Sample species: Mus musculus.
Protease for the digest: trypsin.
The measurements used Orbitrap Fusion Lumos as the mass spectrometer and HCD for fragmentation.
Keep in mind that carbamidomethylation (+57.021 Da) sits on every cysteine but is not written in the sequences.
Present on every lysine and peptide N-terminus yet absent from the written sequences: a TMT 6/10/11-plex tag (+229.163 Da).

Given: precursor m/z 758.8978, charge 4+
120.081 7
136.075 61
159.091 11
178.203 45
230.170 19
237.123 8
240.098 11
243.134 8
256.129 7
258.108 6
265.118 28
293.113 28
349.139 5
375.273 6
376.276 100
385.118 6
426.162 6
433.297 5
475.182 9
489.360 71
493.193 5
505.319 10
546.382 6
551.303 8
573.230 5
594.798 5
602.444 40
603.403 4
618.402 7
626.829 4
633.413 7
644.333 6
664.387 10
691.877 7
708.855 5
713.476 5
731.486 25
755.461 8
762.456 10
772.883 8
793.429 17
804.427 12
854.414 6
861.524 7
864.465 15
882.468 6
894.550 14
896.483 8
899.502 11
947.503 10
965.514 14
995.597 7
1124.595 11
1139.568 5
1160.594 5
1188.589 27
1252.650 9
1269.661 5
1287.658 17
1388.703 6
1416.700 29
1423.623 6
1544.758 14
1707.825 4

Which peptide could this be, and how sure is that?
GTYLEATWEEQLLEQQEHLEK
Reliability: 99%
Alternatives: none

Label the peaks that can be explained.
136.075 imm(Y) | 159.091 imm(W) | 230.170 cleaved tag | 376.276 y1 | 505.319 y2 | 551.303 b3 | 573.230 WEEQ internal | 618.402 y3 | 664.387 b4 | 691.877 y9^2+ | 755.461 y4 | 793.429 b5 | 864.465 b6 | 947.503 b7-18 | 965.514 b7 | 1269.661 y8

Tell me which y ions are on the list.
y1, y2, y3, y4, y8 and y9.